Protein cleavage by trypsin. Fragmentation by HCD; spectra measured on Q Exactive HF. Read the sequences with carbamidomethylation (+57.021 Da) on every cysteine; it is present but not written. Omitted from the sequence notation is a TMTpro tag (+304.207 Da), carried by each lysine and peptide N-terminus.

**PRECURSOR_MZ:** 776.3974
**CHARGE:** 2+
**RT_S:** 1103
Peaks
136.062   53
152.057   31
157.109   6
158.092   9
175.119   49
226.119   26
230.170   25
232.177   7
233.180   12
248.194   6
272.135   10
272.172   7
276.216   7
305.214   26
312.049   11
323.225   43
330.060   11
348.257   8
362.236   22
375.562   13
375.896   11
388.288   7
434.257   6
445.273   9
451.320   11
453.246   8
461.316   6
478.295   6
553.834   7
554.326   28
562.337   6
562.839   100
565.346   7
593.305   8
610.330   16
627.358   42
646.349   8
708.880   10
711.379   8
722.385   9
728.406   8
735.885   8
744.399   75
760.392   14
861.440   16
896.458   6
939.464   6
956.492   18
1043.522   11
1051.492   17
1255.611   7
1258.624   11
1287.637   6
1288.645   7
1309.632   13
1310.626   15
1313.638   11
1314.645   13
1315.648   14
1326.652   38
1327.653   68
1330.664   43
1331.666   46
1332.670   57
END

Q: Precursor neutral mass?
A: M = (m/z − 1.00728) × 2 = 1550.780 Da.

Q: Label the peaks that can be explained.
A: y1-18 157.109 | y1-17 158.092 | y1 175.119 | y2-17 272.135 | tag ion 305.214 | b1 362.236 | b2-64 445.273 | y5-17 610.330 | y5 627.358 | b4-64 646.349 | y6-17 711.379 | y6 728.406 | precursor-64^2 744.399 | b5-64 760.392 | b6-64 861.440 | y8-17 939.464 | y8 956.492 | y9 1043.522

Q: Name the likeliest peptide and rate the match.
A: GM[+15.9949]SNNTPQLNR
Reliability: very high
Close rivals: nothing close

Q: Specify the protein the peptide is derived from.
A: CCR4-NOT transcription complex subunit 2 (Cnot2, Q8C5L3), residues 88 to 98.

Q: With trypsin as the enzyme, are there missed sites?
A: None present.

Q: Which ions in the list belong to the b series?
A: b1.